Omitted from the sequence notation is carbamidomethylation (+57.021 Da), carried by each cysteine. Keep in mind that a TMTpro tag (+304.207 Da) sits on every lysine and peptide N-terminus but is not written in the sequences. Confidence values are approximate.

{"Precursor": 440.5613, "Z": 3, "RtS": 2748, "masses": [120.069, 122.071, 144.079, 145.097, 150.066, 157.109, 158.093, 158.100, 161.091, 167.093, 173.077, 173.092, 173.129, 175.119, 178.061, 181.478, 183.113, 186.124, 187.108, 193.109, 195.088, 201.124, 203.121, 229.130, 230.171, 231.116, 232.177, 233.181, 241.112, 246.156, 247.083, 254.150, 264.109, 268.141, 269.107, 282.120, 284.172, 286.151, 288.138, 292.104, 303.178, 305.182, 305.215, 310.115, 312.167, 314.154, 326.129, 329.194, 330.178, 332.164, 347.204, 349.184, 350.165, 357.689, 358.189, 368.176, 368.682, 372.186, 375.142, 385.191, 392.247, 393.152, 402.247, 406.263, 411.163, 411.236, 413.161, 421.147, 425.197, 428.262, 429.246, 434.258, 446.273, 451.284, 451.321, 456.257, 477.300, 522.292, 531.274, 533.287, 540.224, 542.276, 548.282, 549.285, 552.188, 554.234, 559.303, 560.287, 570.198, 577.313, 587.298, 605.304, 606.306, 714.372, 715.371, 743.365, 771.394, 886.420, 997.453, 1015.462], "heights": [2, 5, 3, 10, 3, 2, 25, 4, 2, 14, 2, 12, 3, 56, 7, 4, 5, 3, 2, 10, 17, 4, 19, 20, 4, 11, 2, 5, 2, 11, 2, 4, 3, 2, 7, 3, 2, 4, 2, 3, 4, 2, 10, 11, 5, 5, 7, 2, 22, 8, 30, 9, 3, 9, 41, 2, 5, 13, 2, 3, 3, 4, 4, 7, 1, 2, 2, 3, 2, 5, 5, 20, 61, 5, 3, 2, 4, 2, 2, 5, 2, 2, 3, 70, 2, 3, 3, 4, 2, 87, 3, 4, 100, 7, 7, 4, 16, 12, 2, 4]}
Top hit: EDGHMVTAR
Confidence: 99%
Could also be: none in contention
Modifications: only the fixed ones
Cleavages seen: 8 of 8
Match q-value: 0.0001
Stretches of unproven order: none
Marked peaks: 175.119 -> y1, 246.156 -> y2, 347.204 -> y3, 446.273 -> y4, 577.313 -> y5, 714.372 -> y6, 357.689 -> y6++, 771.394 -> y7, 886.420 -> y8, 434.258 -> b1, 549.285 -> b2, 606.306 -> b3, 743.365 -> b4, 372.186 -> b4++, 157.109 -> y1-H2O, 158.093 -> y1-NH3, 229.130 -> y2-NH3, 329.194 -> y3-H2O, 330.178 -> y3-NH3, 428.262 -> y4-H2O, 429.246 -> y4-NH3, 559.303 -> y5-H2O, 560.287 -> y5-NH3, 531.274 -> b2-H2O, 406.263 -> a1, 715.371 -> a4, 145.097 -> int(TA-CO), 167.093 -> int(GH-CO), 173.092 -> int(TA), 173.129 -> int(VT-CO), 183.113 -> int(VT-H2O), 195.088 -> int(GH), 201.124 -> int(VT), 203.121 -> int(MV-CO), 231.116 -> int(MV), 241.112 -> int(HM-CO), 269.107 -> int(HM), 310.115 -> int(DGH), 314.154 -> int(MVT-H2O), 326.129 -> int(GHM), 332.164 -> int(MVT), 368.176 -> int(HMV), 425.197 -> int(GHMV), 305.215 -> whole tag

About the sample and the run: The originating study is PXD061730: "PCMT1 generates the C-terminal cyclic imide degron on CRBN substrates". Species listed for the study: Homo sapiens and Mus musculus. Sample conditions: run type: fraction series; material: hippocampus; tmt channels: wild type and Crbn knockout mice (4 each); fraction: 7. Enzyme used for proteolysis: trypsin. Instrument: Orbitrap Eclipse, HCD.